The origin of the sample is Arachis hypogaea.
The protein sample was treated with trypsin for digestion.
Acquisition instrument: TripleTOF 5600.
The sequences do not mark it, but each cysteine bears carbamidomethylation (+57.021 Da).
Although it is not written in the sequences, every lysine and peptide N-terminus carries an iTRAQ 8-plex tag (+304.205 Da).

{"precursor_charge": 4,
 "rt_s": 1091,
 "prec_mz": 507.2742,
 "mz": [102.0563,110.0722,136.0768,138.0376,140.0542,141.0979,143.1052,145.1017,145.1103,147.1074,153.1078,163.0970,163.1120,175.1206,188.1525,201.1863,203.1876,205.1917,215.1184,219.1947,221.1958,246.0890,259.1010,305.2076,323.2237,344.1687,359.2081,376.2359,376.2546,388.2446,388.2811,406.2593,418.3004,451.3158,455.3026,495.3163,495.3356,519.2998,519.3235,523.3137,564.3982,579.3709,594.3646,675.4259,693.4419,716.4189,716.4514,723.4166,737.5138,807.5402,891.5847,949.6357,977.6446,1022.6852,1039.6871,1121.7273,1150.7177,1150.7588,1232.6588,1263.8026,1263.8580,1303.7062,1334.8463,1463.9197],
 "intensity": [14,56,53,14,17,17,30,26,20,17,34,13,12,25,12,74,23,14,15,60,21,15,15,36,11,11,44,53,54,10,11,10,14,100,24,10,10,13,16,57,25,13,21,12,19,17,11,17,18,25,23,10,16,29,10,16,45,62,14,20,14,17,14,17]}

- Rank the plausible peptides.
  AFAEASMNIAHQK - 0.99

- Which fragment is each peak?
  imm(H) 110.0722, b1 376.2546, y1 451.3158, a2 495.3163, b2 523.3137, y2 579.3709, b3 594.3646, y3 716.4189, y8 1232.6588, y9 1303.7062

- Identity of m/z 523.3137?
  m/z: 523.3137 | Ion: b2 | Description: the first 2 residues (AF), charge 1+

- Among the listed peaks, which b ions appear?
  b1, b2 and b3.